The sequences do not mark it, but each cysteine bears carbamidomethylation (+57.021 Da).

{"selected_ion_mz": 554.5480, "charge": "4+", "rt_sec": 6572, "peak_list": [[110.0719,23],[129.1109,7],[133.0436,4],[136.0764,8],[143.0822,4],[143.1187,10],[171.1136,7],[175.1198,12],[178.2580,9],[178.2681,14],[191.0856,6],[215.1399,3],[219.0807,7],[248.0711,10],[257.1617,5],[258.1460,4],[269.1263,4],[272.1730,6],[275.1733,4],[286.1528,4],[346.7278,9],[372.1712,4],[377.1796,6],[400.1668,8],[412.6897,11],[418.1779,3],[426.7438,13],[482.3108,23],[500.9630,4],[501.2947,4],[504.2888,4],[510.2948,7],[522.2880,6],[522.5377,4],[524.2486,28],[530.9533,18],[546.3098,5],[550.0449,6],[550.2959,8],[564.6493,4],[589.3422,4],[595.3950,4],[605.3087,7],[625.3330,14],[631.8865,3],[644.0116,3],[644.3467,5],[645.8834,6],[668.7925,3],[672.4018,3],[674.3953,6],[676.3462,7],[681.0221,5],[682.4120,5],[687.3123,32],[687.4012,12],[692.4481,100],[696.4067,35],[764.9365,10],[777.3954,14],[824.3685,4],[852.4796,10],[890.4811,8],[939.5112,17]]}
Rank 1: ERPIEIRPVSLTHYFSDR (prob. 0.99)
Monoisotopic mass: 2214.1546 Da | Mass error: +3.8 ppm | Intensity explained: 44% | Bond coverage: 10 of 17 | Protein match: Acyl-CoA thioesterase 2 (tesB, Q2K366) | Position in protein: 161-178 | Observed mass: 2214.163 Da | Residues whose order the peaks leave open: P3-E5, I6-S10, S16-D17
Labelled peaks: immonium H at 110.0719 | immonium Y at 136.0764 | y1 at 175.1198 | LT internal at 215.1399 | b2-NH3 at 269.1263 | b2 at 286.1528 | y3 at 377.1796 | y6 2+ at 412.6897 | b13 3+ at 510.2948 | y17 4+ at 522.2880 | y17 4+ 13C at 522.5377 | y4 at 524.2486 | y13 3+ at 530.9533 | precursor-H2O 4+ at 550.0449 | precursor-NH3 4+ at 550.2959 | b14 3+ at 564.6493 | b10 2+ at 589.3422 | b5 at 625.3330 | y16 3+ at 644.0116 | y16 3+ 13C at 644.3467 | b11 2+ at 645.8834 | b17 3+ at 681.0221 | y5 at 687.3123 | b12-H2O 2+ at 687.4012 | b12 2+ at 696.4067 | b13 2+ at 764.9365 | y6 at 824.3685
Further peaks fit a co-eluting peptide: GLSCPLPLPR [z=2] - b2 at 171.1136 | b3 at 258.1460 | y2 at 272.1730 | b4 at 418.1779 | y4 at 482.3108 | y5 at 595.3950 | y6 at 692.4481 | y7 at 852.4796 | y8 at 939.5112

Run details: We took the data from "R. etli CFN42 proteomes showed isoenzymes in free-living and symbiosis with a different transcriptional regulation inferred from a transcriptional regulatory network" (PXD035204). The origin of the sample is Rhizobium etli CFN 42. Experimental condition: strain: CFN42; material: bacteroids from root nodules; setting: symbiosis with Phaseolus vulgaris; time: 18 days post-inoculation. Digestion: trypsin. Instrument: LTQ, HCD.